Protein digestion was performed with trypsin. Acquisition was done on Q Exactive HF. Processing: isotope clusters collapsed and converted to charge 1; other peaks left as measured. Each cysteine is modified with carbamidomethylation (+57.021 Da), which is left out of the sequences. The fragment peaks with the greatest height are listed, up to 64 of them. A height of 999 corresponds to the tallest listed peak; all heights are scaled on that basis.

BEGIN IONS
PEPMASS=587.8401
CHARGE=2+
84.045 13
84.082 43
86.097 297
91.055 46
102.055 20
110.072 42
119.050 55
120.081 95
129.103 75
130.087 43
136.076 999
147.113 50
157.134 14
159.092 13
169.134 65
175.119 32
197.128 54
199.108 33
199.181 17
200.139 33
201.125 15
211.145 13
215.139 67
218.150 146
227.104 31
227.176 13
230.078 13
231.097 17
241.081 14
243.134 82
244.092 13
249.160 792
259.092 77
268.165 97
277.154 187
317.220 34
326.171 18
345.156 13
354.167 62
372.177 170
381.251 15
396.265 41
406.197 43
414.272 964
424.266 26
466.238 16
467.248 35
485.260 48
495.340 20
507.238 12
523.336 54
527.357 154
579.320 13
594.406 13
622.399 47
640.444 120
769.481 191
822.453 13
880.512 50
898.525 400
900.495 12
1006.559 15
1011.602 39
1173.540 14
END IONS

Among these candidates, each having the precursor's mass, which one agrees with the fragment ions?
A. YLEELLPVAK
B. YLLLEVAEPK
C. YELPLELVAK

Selected: A, YLEELLPVAK. The counts of b and y ions that match are 11 for A, 4 for B and 6 for C.

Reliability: firm, 99%
Marked peaks:
84.045,Imm-E-18
84.082,Imm-K-17
86.097,Imm-L/I
102.055,Imm-E
129.103,y1-18
130.087,y1-17
136.076,Imm-Y
147.113,y1
169.134,internal PV-28
197.128,internal PV
199.181,internal LL-28
200.139,y2-18
201.125,y2-17
211.145,internal LP
215.139,internal LE-28
218.150,y2
227.176,internal LL
231.097,internal EE-28
241.081,internal EE-18
243.134,internal LE
249.160,a2
259.092,internal EE
268.165,internal PVA
277.154,b2
317.220,y3
354.167,internal LEE-18
372.177,internal LEE
381.251,internal LPVA
406.197,b3
414.272,y4
485.260,internal LEEL
527.357,y5
579.320,prec-17^2+
640.444,y6
769.481,y7
880.512,y8-18
898.525,y8
1011.602,y9